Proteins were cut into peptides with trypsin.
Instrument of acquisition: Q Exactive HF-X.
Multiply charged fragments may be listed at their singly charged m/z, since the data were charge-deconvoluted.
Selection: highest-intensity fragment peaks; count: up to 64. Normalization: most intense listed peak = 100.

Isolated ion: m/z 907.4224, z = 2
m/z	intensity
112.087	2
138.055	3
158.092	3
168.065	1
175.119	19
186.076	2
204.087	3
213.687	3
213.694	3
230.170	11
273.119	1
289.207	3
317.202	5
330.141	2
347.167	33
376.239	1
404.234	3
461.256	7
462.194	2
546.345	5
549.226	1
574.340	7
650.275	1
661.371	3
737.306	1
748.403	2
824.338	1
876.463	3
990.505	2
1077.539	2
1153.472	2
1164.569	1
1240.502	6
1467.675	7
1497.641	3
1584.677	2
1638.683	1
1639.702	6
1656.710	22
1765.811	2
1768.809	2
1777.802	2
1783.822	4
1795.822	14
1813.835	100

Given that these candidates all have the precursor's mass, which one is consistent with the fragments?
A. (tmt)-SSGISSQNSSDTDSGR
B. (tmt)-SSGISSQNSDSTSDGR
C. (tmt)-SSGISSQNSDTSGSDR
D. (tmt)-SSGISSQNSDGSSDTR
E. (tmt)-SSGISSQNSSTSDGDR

E, i.e. (tmt)-SSGISSQNSSTSDGDR.

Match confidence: firm
What each peak is: 1813.84: precursor+; 347.17: y3+; 175.12: y1+; 230.17: tag ion; 461.26: b3+; 1467.68: b13+; 574.34: b4+; 1240.50: y12+; 546.35: a4+; 317.20: b1+; 661.37: b5+; 876.46: b7+; 404.23: b2+; 1497.64: y15+; 289.21: a1+; 158.09: y1-NH3+; 748.40: b6+; 330.14: y3-NH3+; 1153.47: y11+; 1077.54: b9+; 990.51: b8+; 112.09: imm(R-NH3); 462.19: y4+; 1164.57: b10+; 376.24: a2+; 824.34: y8+; 737.31: y7+; 549.23: y5+; 650.28: y6+; 273.12: y2-NH3+